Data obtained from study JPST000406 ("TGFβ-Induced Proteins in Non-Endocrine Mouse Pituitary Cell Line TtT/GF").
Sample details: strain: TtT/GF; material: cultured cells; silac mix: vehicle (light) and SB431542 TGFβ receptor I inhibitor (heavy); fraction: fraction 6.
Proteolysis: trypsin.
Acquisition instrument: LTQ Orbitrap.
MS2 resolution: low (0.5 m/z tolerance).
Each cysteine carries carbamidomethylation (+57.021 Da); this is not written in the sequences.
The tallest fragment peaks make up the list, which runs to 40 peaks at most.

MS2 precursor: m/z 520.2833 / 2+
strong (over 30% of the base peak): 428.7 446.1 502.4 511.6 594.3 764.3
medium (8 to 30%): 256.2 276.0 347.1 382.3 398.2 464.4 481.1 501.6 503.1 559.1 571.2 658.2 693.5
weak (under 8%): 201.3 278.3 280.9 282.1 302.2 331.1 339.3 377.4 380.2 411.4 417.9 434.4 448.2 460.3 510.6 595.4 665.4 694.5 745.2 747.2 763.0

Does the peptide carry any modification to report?
Yes - a heavy SILAC label on K9.

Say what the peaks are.
y3 +TQK(+6.02) (382.3), y4 +V (481.1), y5 +I (594.3), y6 +V (693.5), y7 +A (764.3), b2 +DC (276.0), b4 +AV (446.1), b5 +I (559.1), b6 +V (658.2), b3 or y6^2 (347.1), p-18^2 (511.6), y5 iso1 (595.4), y6 iso1 (694.5)

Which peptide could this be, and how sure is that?
DCAVIVTQK(+6.02) (confident)

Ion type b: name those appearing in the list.
b2, b4, b5 and b6.